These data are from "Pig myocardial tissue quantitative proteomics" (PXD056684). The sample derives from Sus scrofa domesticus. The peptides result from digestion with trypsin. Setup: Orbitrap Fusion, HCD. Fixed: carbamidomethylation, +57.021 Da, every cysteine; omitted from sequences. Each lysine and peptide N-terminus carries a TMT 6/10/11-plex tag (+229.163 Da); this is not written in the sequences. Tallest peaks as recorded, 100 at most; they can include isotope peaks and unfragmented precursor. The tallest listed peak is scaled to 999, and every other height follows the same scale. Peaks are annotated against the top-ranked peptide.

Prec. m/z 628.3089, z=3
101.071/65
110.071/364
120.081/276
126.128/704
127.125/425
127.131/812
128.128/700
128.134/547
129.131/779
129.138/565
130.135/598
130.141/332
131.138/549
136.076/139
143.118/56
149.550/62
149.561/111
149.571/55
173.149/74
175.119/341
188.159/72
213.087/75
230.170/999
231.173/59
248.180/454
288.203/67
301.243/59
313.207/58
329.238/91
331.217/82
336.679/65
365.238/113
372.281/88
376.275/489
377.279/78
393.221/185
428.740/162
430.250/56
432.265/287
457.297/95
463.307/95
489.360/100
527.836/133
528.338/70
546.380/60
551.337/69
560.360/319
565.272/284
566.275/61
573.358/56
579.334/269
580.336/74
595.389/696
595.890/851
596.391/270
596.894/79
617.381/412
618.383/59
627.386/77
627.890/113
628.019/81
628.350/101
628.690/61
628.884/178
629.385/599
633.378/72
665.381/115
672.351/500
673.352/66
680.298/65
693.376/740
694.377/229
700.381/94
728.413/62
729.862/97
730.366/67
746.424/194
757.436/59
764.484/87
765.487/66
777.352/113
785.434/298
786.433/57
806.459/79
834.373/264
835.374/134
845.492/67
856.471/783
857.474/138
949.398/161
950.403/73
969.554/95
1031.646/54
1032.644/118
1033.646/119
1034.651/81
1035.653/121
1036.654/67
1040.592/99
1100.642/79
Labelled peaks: 101.071 Imm-Q, 120.081 Imm-F, 126.128 reporter, 127.125 reporter, 127.131 reporter, 128.128 reporter, 128.134 reporter, 129.131 reporter, 129.138 reporter, 130.135 reporter, 130.141 reporter, 131.138 reporter, 175.119 y1+, 230.170 whole tag, 231.173 whole tag isotope, 331.217 b1+, 432.265 b2+, 551.337 a3+, 565.272 y4+, 566.275 y4+ isotope, 579.334 b3+, 580.336 b3+ isotope, 665.381 a4+, 680.298 y5+, 693.376 b4+, 694.377 b4+ isotope, 777.352 y6+, 806.459 b5+, 834.373 y7+, 835.374 y7+ isotope, 949.398 y8+, 950.403 y8+ isotope
Leading candidate: TTFNIQDGPDFQDR
Match confidence: 99%
Modified residues: only the fixed ones
Cleavages seen: 11 of 13
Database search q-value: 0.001
Observed mass: 1881.905 Da
Specificity: one end was not made by the enzyme